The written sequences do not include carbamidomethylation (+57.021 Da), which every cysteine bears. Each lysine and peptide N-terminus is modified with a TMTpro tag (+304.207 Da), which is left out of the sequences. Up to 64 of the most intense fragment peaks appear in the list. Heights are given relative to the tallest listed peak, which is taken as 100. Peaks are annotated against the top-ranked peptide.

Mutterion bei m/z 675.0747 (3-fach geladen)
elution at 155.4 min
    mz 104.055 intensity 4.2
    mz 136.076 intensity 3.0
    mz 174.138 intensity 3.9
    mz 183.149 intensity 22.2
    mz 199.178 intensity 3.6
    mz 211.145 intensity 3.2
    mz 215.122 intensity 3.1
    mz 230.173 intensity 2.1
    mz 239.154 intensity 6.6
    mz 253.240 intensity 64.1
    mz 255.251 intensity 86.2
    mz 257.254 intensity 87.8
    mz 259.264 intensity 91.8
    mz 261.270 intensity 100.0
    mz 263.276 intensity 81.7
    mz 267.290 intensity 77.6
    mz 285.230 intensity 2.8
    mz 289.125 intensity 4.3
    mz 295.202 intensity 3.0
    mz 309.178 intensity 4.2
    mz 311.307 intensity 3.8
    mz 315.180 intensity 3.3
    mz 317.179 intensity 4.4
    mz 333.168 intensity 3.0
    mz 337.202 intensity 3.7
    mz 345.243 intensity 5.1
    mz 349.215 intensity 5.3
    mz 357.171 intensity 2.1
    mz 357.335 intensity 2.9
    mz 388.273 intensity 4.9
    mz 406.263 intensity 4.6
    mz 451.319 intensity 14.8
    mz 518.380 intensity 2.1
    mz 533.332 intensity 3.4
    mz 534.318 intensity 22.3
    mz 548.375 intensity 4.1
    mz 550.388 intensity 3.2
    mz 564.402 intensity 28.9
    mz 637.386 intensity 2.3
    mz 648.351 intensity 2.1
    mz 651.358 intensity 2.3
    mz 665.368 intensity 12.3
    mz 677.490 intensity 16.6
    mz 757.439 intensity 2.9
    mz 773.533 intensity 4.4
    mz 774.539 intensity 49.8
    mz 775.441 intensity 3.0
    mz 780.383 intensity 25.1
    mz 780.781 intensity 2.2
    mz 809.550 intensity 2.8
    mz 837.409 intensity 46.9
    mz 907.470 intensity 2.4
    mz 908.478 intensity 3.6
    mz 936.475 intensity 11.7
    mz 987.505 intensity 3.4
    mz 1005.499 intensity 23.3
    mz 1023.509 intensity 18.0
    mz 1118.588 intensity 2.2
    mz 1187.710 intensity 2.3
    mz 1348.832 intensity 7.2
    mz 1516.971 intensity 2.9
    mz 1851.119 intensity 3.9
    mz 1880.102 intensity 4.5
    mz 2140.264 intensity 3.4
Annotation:
451.319 → y1
564.402 → y2
677.490 → y3
774.539 → y4
406.263 → b1
534.318 → b2
780.383 → b4
837.409 → b5
936.475 → b6
1023.509 → b7
1005.499 → b7-H2O
1118.588 → b8-H2O
908.478 → a6
104.055 → imm. M
Potential peptides:
  TQMDGVSLLPILK, 99%
Modifications: only the fixed ones | Calculated mass: 2022.2044 Da | Mass error: -1.1 ppm | Bond coverage: 10 of 12 | Neutral mass: 2022.202 Da

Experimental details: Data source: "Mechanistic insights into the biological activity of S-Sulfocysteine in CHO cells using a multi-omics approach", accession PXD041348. Species sampled: Cricetulus griseus. Sample conditions: run type: fraction series; strain: CHO-K1 GS; material: cells; extract: tryptic peptides, high pH reversed-phase fraction; fraction: fraction 4. Protease used: trypsin. The instrument in this experiment was timsTOF Pro.